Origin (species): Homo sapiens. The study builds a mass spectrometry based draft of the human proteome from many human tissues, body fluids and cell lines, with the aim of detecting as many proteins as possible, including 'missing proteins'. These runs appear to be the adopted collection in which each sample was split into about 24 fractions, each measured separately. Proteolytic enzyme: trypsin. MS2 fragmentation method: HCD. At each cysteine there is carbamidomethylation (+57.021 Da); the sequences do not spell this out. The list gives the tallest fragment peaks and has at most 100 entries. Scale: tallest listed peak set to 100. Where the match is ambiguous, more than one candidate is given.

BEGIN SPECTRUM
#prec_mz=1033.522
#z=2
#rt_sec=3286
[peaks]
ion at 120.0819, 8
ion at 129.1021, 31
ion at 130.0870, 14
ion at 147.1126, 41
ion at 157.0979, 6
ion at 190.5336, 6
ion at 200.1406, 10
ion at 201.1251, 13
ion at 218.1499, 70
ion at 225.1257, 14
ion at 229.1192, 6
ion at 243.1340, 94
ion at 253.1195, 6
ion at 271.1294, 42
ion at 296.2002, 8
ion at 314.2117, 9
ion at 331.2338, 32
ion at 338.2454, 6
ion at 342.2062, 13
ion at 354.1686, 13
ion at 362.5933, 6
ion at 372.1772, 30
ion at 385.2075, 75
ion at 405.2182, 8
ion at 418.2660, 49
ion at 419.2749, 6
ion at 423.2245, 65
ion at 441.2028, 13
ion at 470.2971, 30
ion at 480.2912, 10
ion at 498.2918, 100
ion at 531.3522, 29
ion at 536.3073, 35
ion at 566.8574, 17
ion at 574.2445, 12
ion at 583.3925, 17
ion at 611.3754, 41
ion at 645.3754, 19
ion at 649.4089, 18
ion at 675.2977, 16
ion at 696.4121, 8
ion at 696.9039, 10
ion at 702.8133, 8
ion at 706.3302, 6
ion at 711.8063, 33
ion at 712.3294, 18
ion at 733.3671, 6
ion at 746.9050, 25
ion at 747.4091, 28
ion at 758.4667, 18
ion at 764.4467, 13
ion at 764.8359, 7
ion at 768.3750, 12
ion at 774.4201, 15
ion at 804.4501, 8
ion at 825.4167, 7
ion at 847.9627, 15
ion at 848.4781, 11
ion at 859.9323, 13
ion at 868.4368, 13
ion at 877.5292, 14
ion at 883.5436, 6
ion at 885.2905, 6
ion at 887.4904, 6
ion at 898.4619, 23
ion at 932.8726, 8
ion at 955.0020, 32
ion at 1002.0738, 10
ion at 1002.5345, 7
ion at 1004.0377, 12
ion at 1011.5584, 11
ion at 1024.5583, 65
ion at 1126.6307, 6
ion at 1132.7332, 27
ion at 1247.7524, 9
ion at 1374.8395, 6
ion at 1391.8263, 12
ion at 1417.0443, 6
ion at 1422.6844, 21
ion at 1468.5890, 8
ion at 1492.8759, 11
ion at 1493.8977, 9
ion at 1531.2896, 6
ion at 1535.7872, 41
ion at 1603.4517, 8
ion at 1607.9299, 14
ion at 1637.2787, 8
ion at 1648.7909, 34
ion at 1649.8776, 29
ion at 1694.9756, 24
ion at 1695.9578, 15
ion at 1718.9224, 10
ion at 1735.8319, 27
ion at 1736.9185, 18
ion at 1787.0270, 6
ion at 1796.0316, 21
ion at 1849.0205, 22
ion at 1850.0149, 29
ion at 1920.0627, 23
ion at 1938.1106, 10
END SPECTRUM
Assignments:
ion	m/z
imm F	120.0819
y1-18	129.1021
y1-17	130.0870
y1	147.1126
y2-18	200.1406
y2-17	201.1251
y2	218.1499
a2	243.1340
b2-18	253.1195
b2	271.1294
y3-17	314.2117
y3	331.2338
b3-18	354.1686
b3	372.1772
y4	418.2660
b4-18	441.2028
y5	531.3522
b5	574.2445
b13-18^2+	702.8133
b13^2+	711.8063
y14^2+	746.9050
y14^2+ 13C	747.4091
y17^2+	898.4619
y18^2+	955.0020
b15	1648.7909
b16	1735.8319
Best match: (+42.01)-DITSDTSGDFRNALLSLAK, near certain, 99%
PTMs: acetylation on the N-terminus; Molecular formula: C88H144N24O33; Monoisotopic mass: 2065.0328 Da; Intensity explained: 37%; Protein match: Annexin A1 (ANXA1, P04083); Residues: 167-185; Organism: Homo sapiens; Observed mass: 2065.029 Da; Order taken from the database: S4-D5, T6-A13